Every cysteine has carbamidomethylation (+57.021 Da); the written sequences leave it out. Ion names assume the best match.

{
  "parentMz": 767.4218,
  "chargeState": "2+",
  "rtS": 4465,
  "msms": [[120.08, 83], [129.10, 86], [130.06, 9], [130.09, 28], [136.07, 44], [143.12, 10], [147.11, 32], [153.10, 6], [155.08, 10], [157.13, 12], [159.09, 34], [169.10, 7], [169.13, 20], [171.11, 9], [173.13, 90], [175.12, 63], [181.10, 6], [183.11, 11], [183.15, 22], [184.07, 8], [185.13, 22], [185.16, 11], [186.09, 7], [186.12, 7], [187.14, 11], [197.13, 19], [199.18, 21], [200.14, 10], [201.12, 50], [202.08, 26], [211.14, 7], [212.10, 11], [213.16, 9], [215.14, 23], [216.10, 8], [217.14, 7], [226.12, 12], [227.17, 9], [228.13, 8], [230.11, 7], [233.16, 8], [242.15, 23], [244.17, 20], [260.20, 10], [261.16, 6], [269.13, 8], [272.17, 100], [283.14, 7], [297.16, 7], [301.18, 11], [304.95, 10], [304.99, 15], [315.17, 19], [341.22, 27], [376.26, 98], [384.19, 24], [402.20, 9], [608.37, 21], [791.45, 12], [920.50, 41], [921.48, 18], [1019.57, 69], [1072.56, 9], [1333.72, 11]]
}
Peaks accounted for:
  147.11 y1
  244.17 y2
  341.22 y3
  791.45 y6
  920.50 y7
  1019.57 y8
  1333.72 y11
  201.12 b2
  315.17 b3
  402.20 b4
  129.10 y1-H2O
  130.09 y1-NH3
  183.11 b2-H2O
  297.16 b3-H2O
  384.19 b4-H2O
  173.13 a2
  120.08 F immonium
Assignment: TVNSIVEFFRPPK
Confidence: 0.99
Mods: none; Formula: C72H112N18O19; Share of listed intensity explained: 42%; Backbone bonds with an ion: 9 of 12; From protein: Intermembrane lipid transfer protein VPS13A (Vps13a, Q5H8C4); Protein's organism: Mus musculus; Measured neutral mass: 1532.829 Da; Stretches of unproven order: T1-V2, F8-R10

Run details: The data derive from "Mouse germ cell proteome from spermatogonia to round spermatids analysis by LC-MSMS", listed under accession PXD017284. Taxon: Mus musculus. Sample details: material: male germ cells; fraction: fraction 5. The proteins were cleaved with trypsin. The fragmentation method was HCD, and the measurements were made on Q Exactive HF.